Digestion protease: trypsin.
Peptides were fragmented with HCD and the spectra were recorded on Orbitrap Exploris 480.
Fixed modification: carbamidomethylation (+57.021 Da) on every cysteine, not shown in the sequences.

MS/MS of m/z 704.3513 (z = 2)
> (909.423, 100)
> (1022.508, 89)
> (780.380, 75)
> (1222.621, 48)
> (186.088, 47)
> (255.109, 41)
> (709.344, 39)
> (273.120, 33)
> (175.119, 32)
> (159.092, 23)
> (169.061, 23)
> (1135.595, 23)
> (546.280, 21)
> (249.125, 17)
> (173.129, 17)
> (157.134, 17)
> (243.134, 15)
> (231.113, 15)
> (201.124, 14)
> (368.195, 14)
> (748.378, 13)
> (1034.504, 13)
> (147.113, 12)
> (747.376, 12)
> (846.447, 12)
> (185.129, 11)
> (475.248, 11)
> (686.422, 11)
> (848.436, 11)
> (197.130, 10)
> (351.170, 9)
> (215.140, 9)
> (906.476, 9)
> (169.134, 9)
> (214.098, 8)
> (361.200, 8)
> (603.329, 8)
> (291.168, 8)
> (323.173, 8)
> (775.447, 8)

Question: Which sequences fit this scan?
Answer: GQSLLEAYANWR (90%)

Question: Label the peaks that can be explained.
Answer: 159.092 is W immonium; 169.061 is b2-NH3; 173.129 is int SL-CO; 175.119 is y1; 186.088 is b2; 201.124 is int SL; 215.140 is int LE-CO; 243.134 is int LE; 255.109 is b3-H2O; 273.120 is b3; 361.200 is y2; 368.195 is b4-H2O; 475.248 is y3; 546.280 is y4; 709.344 is y5; 780.380 is y6; 909.423 is y7; 1022.508 is y8; 1135.595 is y9; 1222.621 is y10

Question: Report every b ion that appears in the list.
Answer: b2 and b3.

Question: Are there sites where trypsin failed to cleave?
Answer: Missed sites: 0.

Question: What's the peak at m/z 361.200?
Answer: The signal at m/z 361.200 corresponds to y2, namely the last 2 residues (WR), charge 1+.

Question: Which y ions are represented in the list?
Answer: y1, y2, y3, y4, y5, y6, y7, y8, y9 and y10.